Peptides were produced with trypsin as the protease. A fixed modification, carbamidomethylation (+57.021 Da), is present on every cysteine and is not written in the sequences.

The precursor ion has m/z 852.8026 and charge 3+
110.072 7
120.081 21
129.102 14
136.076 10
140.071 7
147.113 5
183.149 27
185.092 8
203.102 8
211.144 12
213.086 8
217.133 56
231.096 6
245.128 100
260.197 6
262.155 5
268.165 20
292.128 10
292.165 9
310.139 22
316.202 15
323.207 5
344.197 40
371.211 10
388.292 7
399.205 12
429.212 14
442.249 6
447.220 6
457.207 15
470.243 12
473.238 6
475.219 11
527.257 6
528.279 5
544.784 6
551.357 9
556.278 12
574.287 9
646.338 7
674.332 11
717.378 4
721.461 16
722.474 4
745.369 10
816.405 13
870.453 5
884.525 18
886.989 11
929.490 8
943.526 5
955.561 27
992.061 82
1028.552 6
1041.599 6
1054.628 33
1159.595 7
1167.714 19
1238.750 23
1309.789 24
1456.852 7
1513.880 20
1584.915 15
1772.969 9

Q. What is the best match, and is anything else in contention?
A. {"ETPFVPIGMAGFAAIVAYGLYKLK": "very high"}

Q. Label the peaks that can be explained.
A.
y1: 147.11
y2: 260.20
y3: 388.29
y4: 551.36
y6: 721.46
y7: 884.53
y8: 955.56
y9: 1054.63
y10: 1167.71
y11: 1238.75
y12: 1309.79
y13: 1456.85
y14: 1513.88
y15: 1584.92
y17: 1772.97
y17^2: 886.99
y18^2: 943.53
y19^2: 992.06
y20^2: 1041.60
b2: 231.10
b4: 475.22
b5: 574.29
y1-H2O: 129.10
b2-H2O: 213.09
b3-H2O: 310.14
b4-H2O: 457.21
b5-H2O: 556.28
a2: 203.10
a4: 447.22
internal PI-CO: 183.15
internal PI: 211.14
internal PF-CO: 217.13
internal PF: 245.13
internal PIG: 268.17
internal AYG: 292.13
internal YK: 292.17
internal PFV: 344.20
internal PIGM: 399.21
internal PIGMA: 470.24
imm. F: 120.08
imm. Y: 136.08

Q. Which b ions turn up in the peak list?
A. b2, b4 and b5.

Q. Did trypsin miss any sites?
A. 1, on the C-terminal side of K22.

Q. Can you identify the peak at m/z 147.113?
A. m/z: 147.113 | Ion: y1 | Description: the last residue (K), charge 1+

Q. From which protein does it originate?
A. HIG1 domain family member 1A, mitochondrial (Higd1a, Q9JLR9), residues 26 to 49.